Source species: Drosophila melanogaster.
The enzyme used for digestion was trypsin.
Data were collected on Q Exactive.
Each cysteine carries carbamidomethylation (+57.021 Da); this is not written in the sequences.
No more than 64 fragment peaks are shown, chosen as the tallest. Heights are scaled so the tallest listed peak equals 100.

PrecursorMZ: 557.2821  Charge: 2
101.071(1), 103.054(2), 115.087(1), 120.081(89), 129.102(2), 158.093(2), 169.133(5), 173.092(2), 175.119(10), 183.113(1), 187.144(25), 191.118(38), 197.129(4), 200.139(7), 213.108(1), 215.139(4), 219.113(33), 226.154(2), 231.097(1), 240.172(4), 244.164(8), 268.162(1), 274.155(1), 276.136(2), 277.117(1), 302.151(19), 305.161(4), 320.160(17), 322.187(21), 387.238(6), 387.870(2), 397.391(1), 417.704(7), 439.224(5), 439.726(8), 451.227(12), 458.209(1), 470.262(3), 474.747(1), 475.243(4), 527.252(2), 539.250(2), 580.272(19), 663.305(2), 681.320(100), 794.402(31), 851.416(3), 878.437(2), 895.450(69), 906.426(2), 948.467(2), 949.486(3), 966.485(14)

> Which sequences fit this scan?
FATITEEFR
Estimated probability: 0.99

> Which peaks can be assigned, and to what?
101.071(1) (?), 103.054(2) (?), 115.087(1) (?), 120.081(89) (imm F), 129.102(2) (?), 158.093(2) (y1-NH3+), 169.133(5) (?), 173.092(2) (internal AT), 175.119(10) (y1+), 183.113(1) (?), 187.144(25) (internal TI-CO), 191.118(38) (a2+), 197.129(4) (internal TI-H2O), 200.139(7) (?), 213.108(1) (?), 215.139(4) (internal TI), 219.113(33) (b2+), 226.154(2) (?), 231.097(1) (internal TE), 240.172(4) (?), 244.164(8) (?), 268.162(1) (?), 274.155(1) (?), 276.136(2) (?), 277.117(1) (internal EF), 302.151(19) (b3-H2O+), 305.161(4) (y2-NH3+), 320.160(17) (b3+), 322.187(21) (y2+), 387.238(6) (?), 387.870(2) (?), 397.391(1) (?), 417.704(7) (?), 439.224(5) (y7-H2O++), 439.726(8) (?), 451.227(12) (y3+), 458.209(1) (?), 470.262(3) (?), 474.747(1) (y8-H2O++), 475.243(4) (?), 527.252(2) (?), 539.250(2) (?), 580.272(19) (y4+), 663.305(2) (y5-H2O+), 681.320(100) (y5+), 794.402(31) (y6+), 851.416(3) (?), 878.437(2) (?), 895.450(69) (y7+), 906.426(2) (?), 948.467(2) (?), 949.486(3) (?), 966.485(14) (y8+)

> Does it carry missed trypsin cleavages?
None.